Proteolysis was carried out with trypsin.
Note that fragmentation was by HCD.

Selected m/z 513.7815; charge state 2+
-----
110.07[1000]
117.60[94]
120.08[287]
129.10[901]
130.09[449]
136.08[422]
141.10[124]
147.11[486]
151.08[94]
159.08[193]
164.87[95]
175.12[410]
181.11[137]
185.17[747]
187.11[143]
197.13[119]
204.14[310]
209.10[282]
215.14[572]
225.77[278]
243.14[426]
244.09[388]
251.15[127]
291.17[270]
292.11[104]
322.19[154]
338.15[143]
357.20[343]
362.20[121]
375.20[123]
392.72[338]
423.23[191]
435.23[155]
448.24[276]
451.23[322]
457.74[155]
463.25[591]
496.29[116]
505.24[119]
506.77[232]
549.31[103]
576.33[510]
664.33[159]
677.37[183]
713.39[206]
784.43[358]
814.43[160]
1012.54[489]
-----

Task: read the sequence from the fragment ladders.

Converting the precursor at m/z 513.7815 (2+) to neutral mass gives 1025.548 Da.

Starting from water plus a proton (19.018), the y series reads from the C-terminus:
y1 147.11: +128.09 = K
y2 204.14: +57.03 = G
y3 291.17: +87.03 = S
y4 362.20: +71.03 = A
y5 463.25: +101.05 = T
y6 576.33: +113.08 = L/I
y7 713.39: +137.06 = H
y8 784.43: +71.04 = A
Between the last y ion and the whole peptide (MH+): 242.13 = a gap (could be E + L/I, or K + N, in either order)

b ions, from the N-terminus, starting at a proton (1.007):
b2 243.14: +242.13 = a gap (could be E + L/I, or K + N, in either order)
b4 451.23: +208.09 = a gap (could be A + H, in either order)

Reading, N- to C-terminus: {242.13}AHLTASGK (unresolved stretches are given as masses). Leu and Ile weigh the same, so both are written L.

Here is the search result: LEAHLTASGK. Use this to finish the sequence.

The gap of 242.13 is LE, calculated 242.127.
Whole peptide: calculated 1025.551 Da, measured 1025.548.

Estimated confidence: 0.99
Fragment annotation:
mz,ion
147.11,y1
204.14,y2
291.17,y3
362.20,y4
463.25,y5
576.33,y6
713.39,y7
357.20,y7^2
784.43,y8
392.72,y8^2
243.14,b2
451.23,b4
129.10,y1-18
130.09,y1-17
187.11,y2-17
448.24,y9-18^2
215.14,a2
423.23,a4
159.08,int(AS)
181.11,int(AH-28)
209.10,int(AH)
251.15,int(HL)
322.19,int(AHL)
338.15,int(EAH)
110.07,Imm-H